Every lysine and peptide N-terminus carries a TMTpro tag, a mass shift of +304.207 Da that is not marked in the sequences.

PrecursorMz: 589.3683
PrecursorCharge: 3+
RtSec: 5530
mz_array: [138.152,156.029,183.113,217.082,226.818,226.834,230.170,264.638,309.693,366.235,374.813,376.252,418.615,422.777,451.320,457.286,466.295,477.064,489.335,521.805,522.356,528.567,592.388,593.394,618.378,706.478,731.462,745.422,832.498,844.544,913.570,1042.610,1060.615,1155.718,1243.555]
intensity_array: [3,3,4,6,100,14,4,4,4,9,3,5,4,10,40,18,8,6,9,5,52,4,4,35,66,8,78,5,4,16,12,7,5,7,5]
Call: ALEIISELAAK
Est. probability: 99%
Elemental formula: C68[13C]14H142N14[15N]4O23 | Calculated monoisotopic mass: 1765.0846 Da | Precursor error: -0.9 ppm | Share of listed intensity explained: 60% | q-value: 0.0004 | Precursor neutral mass: 1765.083 Da | Order not shown by the fragments: S6-E7
What each peak is: 451.32: y1 +K; 522.36: y2 +A; 593.39: y3 +A; 706.48: y4 +L; 376.25: b1 +A; 489.34: b2 +L; 618.38: b3 +E; 731.46: b4 +I; 844.54: b5 +I; 1060.62: b7 +SE; 913.57: b6-H2O; 1042.61: b7-H2O; 217.08: int(SE)

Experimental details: The protease here was trypsin. Instrument = Orbitrap Fusion Lumos.